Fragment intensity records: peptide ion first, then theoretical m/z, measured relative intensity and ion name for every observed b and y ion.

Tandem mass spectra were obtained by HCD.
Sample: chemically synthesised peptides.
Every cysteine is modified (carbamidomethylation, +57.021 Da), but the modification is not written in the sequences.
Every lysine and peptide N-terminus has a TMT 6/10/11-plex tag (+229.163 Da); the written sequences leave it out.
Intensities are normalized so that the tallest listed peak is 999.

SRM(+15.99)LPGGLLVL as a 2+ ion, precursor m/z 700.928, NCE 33
132.102	11	y1
231.170	135	y2
472.763	34	b7++
529.305	348	b8++
585.847	999	b9++
635.381	696	b10++
668.434	112	y7
733.423	22	b4
1057.603	45	b8
1170.687	56	b9

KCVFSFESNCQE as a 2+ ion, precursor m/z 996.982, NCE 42
148.060	133	y1
276.119	120	y2
436.150	67	y3
587.428	999	b1
614.352	386	b6++
678.873	626	b7++
722.389	147	b8++
747.459	573	b2
779.410	133	b9++
846.527	453	b3
993.596	360	b4
1080.628	280	b5
1227.696	67	b6
1356.739	93	b7
1557.814	40	b9

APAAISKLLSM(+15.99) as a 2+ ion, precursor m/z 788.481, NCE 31
166.053	60	y1
253.085	40	y2
301.207	999	b1
366.169	20	y3
398.260	30	b2
469.297	60	b3
540.334	90	b4
549.358	130	b7++
554.336	30	y8++
605.900	280	b8++
638.381	120	y10++
653.418	90	b5
662.442	460	b9++
705.958	290	b10++
740.450	30	b6
836.511	20	y5
923.543	50	y6
1036.627	20	y7
1275.754	120	y10

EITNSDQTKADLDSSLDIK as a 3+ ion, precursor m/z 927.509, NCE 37
359.213	589	b1
376.276	666	y1
472.297	269	b2
489.360	999	y2
573.345	154	b3
604.387	166	y3
687.387	141	b4
717.471	77	y4
738.409	192	b9++
773.927	90	b10++
774.419	128	b5
804.503	64	y5
831.441	563	b11++
882.511	51	y12++
887.983	64	b12++
889.446	384	b6
891.535	371	y6
945.496	359	b13++
1006.562	115	y7
1017.505	64	b7
1119.646	141	y8
1146.584	179	b17++
1155.115	51	y17++
1234.673	64	y9
1305.710	102	y10

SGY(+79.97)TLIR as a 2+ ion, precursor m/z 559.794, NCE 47
175.119	999	y1
288.203	150	y2
317.202	130	b1
374.224	220	b2
401.287	60	y3
502.335	30	y4
617.253	240	b3
718.301	180	b4
802.386	20	y6
831.385	40	b5

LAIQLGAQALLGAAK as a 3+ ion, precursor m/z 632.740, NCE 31
376.276	262	y1
414.291	33	b2
447.313	328	y2
518.350	180	y3
527.375	33	b3
575.371	999	y4
655.434	180	b4
688.456	311	y5
768.518	115	b5
801.540	98	y6
825.540	131	b6
896.577	164	b7
1095.672	147	b9
1208.756	66	b10